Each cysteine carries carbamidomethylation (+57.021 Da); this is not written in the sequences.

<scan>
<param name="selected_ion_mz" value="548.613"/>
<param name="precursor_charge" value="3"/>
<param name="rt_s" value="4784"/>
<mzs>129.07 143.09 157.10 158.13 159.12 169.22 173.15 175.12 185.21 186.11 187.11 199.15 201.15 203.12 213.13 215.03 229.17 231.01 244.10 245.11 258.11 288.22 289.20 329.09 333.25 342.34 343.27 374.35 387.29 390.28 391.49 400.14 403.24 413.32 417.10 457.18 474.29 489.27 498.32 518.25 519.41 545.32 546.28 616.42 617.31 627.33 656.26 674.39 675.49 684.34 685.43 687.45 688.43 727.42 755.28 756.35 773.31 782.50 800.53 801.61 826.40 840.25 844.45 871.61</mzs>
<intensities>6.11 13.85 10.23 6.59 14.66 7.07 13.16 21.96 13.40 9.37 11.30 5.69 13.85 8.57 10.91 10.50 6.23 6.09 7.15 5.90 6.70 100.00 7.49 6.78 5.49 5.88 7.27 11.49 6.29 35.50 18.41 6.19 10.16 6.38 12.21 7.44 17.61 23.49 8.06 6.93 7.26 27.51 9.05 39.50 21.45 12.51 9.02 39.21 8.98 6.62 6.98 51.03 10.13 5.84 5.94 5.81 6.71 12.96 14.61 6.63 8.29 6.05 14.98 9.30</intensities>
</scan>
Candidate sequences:
1. VDTEAEQALAAAADIR [99%]
Calculated monoisotopic mass: 1642.8162 Da
Share of listed intensity explained: 49%
From protein: Thioredoxin (trx, A0QX15)
Taxon: Mycolicibacterium smegmatis
Observed mass: 1642.817 Da
Residues the ladder does not order: V1-D2, T3-Q7
Interpreted peaks: y_1-H2O (157.10); y_1 (175.12); a_2 (187.11); b_2 (215.03); y_2 (288.22); y_3 (403.24); y_4 (474.29); b_5-H2O (498.32); y_5 (545.32); y_5 M+1 (546.28); y_6 (616.42); b_6-H2O (627.33); y_7 (687.45); y_7 M+1 (688.43); b_7-H2O (755.28); b_7 (773.31); y_8-H2O (782.50); y_8 (800.53); y_8 M+1 (801.61); b_8-H2O (826.40); b_8 (844.45); y_9 (871.61)

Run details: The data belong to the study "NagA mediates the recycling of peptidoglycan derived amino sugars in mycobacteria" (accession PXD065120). The origin of the sample is Mycolicibacterium smegmatis. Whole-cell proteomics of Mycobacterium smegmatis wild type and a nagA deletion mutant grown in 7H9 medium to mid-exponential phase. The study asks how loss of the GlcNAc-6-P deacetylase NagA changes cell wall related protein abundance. Sample details: material: whole cells; medium: Middlebrook 7H9; time: mid-exponential phase (OD600 0.8); genotype: wild type. Digestion of the proteins employed trypsin. Measurements were performed with Orbitrap Fusion as the instrument. Fragment tolerance: 0.5 m/z.